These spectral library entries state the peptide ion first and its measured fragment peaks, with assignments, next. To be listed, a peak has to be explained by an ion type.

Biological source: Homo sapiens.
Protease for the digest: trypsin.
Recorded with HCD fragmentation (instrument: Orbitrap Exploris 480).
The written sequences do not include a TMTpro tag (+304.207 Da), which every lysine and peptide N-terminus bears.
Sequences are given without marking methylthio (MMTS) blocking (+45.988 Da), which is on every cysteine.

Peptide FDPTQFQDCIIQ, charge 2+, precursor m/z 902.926
120.081 453 (imm F)
147.077 498 (y1)
235.093 31 (internal CI-CO)
237.036 22 (internal DC-CO)
243.134 34 (y2-NH3)
244.093 160 (internal QD)
248.140 27 (internal QF-CO)
260.161 204 (y2)
263.088 29 (internal CI)
265.032 60 (internal DC)
276.134 160 (internal QF)
305.215 34 (whole tag)
309.156 27 (internal PTQ-H2O)
327.167 27 (internal PTQ)
391.161 193 (internal FQD)
393.090 55 (internal QDC)
424.289 54 (a1)
452.283 188 (b1)
567.310 999 (b2)
664.363 77 (b3)
717.320 21 (internal PTQFQD)
737.416 46 (a4)
747.400 171 (b4-H2O)
765.410 315 (b4)
865.474 98 (a5)
875.457 60 (b5-H2O)
893.469 438 (b5)
1012.542 32 (a6)
1040.538 120 (b6)
1283.625 70 (b8)
1432.623 25 (b9)
Certainty: 99%